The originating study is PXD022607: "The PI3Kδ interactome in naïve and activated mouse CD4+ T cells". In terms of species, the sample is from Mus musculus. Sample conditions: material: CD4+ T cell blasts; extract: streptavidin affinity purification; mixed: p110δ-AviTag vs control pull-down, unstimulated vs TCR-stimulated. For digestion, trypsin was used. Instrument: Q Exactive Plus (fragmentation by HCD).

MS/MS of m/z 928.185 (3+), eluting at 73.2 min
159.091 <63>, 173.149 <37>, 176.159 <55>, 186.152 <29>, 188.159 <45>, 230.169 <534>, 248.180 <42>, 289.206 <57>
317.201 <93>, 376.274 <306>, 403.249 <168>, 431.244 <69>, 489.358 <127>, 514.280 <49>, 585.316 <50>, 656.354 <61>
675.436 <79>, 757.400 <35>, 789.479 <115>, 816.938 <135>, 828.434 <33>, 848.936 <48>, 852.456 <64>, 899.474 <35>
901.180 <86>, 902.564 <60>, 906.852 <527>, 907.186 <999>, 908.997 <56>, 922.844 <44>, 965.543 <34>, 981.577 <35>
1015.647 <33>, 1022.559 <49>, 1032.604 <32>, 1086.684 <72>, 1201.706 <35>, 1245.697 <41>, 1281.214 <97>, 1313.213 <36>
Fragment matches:
376.274  y1 +K(tmt)
489.358  y2 +L
675.436  y3 +W
789.479  y4 +N
902.564  y5 +L
1015.647  y6 +L
1086.684  y7 +A
1201.706  y8 +D
981.577  y13++
317.201  b1 +(tmt)-S
431.244  b2 +N
848.936  b12++
514.280  b3-CH4SO
585.316  b4-CH4SO
656.354  b5-CH4SO
757.400  b6-CH4SO
828.434  b7-CH4SO
899.474  b8-CH4SO
289.206  a1
403.249  a2
906.852  precursor-CH4SO+++
159.091  immonium W
230.169  intact tag
907.186  precursor-CH4SO+++ 13C
Best match: (tmt)-SNM(ox)AATAAFNK(tmt)DALLNWLK(tmt)
Confidence in the match: almost certain
Alternative assignments: none close
Calculated monoisotopic mass: 2781.5456 Da | Intensity explained: 81% | Cleavages seen: 11 of 18 | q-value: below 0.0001 | Observed mass: 2781.533 Da